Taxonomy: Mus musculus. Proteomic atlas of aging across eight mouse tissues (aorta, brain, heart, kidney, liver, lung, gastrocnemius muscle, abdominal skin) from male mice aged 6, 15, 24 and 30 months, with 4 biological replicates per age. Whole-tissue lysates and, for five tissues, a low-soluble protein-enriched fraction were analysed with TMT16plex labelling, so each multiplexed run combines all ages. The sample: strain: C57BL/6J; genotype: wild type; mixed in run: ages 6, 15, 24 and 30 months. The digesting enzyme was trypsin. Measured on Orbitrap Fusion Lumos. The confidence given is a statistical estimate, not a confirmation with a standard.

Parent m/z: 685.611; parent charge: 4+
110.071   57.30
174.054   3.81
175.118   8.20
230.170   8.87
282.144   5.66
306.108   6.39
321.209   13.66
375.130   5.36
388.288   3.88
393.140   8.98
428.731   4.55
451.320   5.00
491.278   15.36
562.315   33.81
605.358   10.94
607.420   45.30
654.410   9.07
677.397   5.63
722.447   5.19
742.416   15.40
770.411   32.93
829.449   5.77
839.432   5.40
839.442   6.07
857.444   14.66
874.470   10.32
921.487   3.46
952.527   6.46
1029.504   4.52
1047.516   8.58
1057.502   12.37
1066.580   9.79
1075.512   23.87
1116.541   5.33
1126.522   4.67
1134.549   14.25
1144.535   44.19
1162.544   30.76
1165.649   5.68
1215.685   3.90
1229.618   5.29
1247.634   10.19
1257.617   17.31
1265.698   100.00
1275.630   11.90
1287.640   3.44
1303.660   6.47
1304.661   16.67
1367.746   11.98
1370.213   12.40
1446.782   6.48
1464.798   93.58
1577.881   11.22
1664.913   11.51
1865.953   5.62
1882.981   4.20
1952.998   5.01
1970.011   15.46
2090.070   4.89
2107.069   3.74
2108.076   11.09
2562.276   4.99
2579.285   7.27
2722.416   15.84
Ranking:
- (tmtpro)-GEAAHSW(diox)SLPTTVSQEDK(tmtpro)R	fairly confident, 90%
PTMs: a TMTpro tag on the N-terminus, dioxidation on W7 and a TMTpro tag on K18 | Monoisotopic mass: 2738.4121 Da | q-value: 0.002 | From protein: Vascular endothelial growth factor receptor 1 (Flt1, P35969) | Taxon: Mus musculus | Residues whose order the peaks leave open: G1-E2, S14-E16
What each peak is:
| m/z | ion |
|---|---|
| 110.071 | immonium H |
| 175.118 | y1 |
| 306.108 | int(SW(diox)) |
| 375.130 | int(SW(diox)S-H2O) |
| 393.140 | int(SW(diox)S) |
| 491.278 | b2 |
| 562.315 | b3 |
| 607.420 | y2 |
| 722.447 | y3 |
| 742.416 | a5 |
| 770.411 | b5 |
| 829.449 | a6 |
| 839.432 | b6-H2O |
| 857.444 | b6 |
| 1047.516 | a7 |
| 1057.502 | b7-H2O |
| 1066.580 | y6 |
| 1075.512 | b7 |
| 1134.549 | a8 |
| 1144.535 | b8-H2O |
| 1162.544 | b8 |
| 1165.649 | y7 |
| 1247.634 | a9 |
| 1257.617 | b9-H2O |
| 1275.630 | b9 |
| 1367.746 | y9 |
| 1370.213 | p(2+) |
| 1446.782 | y10-H2O |
| 1464.798 | y10 |
| 1577.881 | y11 |
| 1664.913 | y12 |
| 1865.953 | y13-NH3 |
| 1882.981 | y13 |
| 1952.998 | y14-NH3 |
| 1970.011 | y14 |
| 2107.069 | y15 |